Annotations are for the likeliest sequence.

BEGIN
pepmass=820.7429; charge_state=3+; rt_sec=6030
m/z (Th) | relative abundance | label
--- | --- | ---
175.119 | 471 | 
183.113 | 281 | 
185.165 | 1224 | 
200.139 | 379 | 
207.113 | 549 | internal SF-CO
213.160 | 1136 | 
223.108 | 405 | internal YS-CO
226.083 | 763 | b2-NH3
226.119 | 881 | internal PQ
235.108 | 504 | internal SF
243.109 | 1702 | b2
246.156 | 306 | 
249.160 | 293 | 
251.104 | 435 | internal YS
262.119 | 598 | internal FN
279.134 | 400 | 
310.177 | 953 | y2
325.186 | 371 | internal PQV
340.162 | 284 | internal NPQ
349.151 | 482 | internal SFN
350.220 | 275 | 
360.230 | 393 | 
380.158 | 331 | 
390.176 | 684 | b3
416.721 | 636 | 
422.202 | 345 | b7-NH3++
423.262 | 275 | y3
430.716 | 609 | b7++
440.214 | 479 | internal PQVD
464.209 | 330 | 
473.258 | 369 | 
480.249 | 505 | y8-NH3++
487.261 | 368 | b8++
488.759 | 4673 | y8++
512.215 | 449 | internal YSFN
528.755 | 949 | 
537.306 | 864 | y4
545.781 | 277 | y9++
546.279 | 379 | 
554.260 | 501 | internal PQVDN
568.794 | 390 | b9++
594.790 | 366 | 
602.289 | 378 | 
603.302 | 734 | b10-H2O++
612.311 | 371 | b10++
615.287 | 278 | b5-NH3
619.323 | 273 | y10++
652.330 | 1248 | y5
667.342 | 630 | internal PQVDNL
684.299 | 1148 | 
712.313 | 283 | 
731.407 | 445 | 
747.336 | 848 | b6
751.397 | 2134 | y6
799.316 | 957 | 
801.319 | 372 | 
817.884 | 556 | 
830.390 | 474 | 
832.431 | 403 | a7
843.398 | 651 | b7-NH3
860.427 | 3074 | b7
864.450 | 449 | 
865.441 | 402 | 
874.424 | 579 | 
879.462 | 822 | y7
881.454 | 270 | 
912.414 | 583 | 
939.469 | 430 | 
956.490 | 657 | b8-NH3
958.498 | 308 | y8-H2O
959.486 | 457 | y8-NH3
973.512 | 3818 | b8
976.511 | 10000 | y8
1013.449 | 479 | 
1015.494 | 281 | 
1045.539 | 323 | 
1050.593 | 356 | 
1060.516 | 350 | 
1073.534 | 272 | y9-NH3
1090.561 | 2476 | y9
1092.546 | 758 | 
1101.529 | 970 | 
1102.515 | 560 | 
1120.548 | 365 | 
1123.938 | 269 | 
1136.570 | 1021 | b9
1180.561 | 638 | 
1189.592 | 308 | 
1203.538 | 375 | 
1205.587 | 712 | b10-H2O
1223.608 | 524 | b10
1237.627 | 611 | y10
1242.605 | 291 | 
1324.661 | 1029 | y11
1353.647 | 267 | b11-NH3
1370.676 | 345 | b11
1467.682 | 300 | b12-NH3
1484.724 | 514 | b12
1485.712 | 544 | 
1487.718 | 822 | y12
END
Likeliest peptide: NQFGK[+57.0215]DLIYSFNPQVDNLYK
Reliability: long shot
Could also be: NQFGK[+57.0215]DLIYSFNPQVDNIYK (long shot); NQFGKD[+57.0215]LIYSFNPQVDNLYK (long shot)

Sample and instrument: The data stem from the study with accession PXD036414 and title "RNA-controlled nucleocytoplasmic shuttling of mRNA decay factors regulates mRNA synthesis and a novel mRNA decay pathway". The specimen is from Saccharomyces cerevisiae. Recorded for this sample: treatment: anti-FLAG pull-down (bait Xrn1-FLAG); extract: SDS-PAGE in-gel tryptic digest. The proteins were cleaved with trypsin. Mass spectrometer Q Exactive, fragmentation HCD.